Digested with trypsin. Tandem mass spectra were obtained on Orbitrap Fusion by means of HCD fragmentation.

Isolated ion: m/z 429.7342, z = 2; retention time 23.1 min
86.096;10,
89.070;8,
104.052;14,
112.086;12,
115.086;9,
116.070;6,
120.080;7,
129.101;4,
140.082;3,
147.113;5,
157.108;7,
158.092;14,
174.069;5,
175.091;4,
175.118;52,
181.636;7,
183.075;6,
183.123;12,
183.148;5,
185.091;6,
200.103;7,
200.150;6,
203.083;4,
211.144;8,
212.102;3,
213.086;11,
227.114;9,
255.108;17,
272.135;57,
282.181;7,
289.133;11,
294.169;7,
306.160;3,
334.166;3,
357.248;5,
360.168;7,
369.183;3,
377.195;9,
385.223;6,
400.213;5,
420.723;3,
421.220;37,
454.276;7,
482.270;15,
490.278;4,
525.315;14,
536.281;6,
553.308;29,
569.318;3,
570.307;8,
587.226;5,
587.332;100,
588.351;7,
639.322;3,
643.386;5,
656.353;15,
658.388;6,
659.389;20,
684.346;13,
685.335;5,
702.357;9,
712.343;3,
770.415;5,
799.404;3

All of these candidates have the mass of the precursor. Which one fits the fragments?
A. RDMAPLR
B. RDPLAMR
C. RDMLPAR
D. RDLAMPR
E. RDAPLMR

Answer: B
Matching the b and y ions to the spectrum gives 6 for A, 12 for B, 6 for C, 7 for D and 8 for E.

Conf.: high, 99%
Ion assignments: 587.332: y5; 272.135: b2; 175.118: y1; 421.220: prec-NH3++; 553.308: b5; 255.108: b2-NH3; 656.353: a6; 482.270: b4; 104.052: Imm-M; 158.092: y1-NH3; 525.315: a5; 684.346: b6; 112.086: Imm-R-NH3; 213.086: internal-DP; 289.133: y2-NH3; 86.096: Imm-L/I; 702.357: y6; 377.195: y3; 570.307: y5-NH3; 211.144: internal-PL; 294.169: y5++; 282.181: internal-PLA; 157.108: y1-H2O; 360.168: y3-NH3; 454.276: a4; 536.281: b5-NH3; 185.091: internal-DP-CO; 183.148: internal-PL-CO; 685.335: y6-NH3; 175.091: internal-AM-CO; 203.083: internal-AM; 490.278: y4; 420.723: prec-H2O++; 306.160: y2; 334.166: b6-NH3++; 369.183: b3